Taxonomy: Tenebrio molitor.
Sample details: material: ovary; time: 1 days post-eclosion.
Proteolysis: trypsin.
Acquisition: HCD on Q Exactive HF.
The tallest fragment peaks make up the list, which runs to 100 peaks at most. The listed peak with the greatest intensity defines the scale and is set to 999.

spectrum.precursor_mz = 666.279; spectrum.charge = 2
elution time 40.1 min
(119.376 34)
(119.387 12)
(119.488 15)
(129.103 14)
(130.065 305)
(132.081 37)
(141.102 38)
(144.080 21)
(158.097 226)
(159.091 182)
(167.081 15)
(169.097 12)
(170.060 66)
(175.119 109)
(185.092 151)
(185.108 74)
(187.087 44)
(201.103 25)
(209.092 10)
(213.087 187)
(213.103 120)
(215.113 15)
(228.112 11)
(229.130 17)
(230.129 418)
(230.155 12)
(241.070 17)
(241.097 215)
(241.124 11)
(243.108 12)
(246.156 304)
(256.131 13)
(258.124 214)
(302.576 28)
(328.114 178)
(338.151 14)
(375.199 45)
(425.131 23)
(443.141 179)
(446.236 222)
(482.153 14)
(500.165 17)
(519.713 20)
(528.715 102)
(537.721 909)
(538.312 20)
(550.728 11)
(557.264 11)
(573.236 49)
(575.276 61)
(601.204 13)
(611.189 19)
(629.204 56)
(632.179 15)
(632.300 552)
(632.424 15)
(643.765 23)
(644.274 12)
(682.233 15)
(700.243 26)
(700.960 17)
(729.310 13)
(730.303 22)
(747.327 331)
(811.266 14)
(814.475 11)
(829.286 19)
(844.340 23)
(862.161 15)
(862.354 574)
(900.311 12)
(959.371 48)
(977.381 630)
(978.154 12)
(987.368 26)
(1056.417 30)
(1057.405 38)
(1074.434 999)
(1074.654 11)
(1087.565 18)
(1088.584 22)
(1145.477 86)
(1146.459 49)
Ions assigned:
175.119 → y1 +R
246.156 → y2 +A
375.199 → y3 +E
446.236 → y4 +A
575.276 → y5 +E
632.300 → y6 +G
747.327 → y7 +D
862.354 → y8 +D
977.381 → y9 +D
1074.434 → y10 +P
537.721 → y10++
1145.477 → y11 +A
573.236 → y11++
258.124 → b2 +WA
229.130 → y2-NH3
557.264 → y5-H2O
729.310 → y7-H2O
730.303 → y7-NH3
844.340 → y8-H2O
959.371 → y9-H2O
1056.417 → y10-H2O
1057.405 → y10-NH3
528.715 → y10-H2O++
230.129 → a2
141.102 → int. AP-CO
169.097 → int. AP
185.092 → int. PD-CO
213.087 → int. PD
328.114 → int. PDD
443.141 → int. PDDD
500.165 → int. PDDDG
629.204 → int. PDDDGE
159.091 → Imm-W
Potential peptides: {"WAPDDDGEAEAR": "99%"}
Modifications: none | Share of listed intensity explained: 79% | Backbone bonds with an ion: 11 of 11